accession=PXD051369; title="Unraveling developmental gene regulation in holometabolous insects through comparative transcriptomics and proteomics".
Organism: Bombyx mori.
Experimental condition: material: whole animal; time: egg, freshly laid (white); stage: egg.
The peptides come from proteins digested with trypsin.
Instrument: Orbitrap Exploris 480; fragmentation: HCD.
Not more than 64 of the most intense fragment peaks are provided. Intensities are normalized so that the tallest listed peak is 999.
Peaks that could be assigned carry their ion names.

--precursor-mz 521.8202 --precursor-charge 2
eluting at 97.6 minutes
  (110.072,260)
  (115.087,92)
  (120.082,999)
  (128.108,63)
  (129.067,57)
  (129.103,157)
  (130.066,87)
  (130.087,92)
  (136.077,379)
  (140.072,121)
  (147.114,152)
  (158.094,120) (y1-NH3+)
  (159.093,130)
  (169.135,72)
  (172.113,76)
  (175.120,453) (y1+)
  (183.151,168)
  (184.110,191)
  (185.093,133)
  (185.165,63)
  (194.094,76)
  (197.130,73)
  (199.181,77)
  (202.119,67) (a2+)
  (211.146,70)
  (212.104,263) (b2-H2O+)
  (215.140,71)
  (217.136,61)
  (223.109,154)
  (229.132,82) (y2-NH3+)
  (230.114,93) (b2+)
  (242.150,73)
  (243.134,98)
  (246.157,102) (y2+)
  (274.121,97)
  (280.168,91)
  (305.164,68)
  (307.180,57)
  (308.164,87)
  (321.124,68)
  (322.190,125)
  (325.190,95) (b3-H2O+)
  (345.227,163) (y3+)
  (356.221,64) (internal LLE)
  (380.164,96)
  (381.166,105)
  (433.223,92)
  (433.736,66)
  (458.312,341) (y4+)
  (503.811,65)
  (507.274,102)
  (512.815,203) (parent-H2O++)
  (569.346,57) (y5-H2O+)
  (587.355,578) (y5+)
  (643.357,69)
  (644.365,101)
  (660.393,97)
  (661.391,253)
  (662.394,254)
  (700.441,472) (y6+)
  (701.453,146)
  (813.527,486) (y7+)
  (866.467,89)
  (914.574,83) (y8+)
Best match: QTLLELVAR
How sure: secure
Competing matches: n/a
Chemical formula: C46H83N13O14 | Calculated monoisotopic mass: 1041.6182 Da | Precursor mass error: +7.3 ppm | Share of listed intensity explained: 38% | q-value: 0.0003 | Residues whose order the peaks leave open: none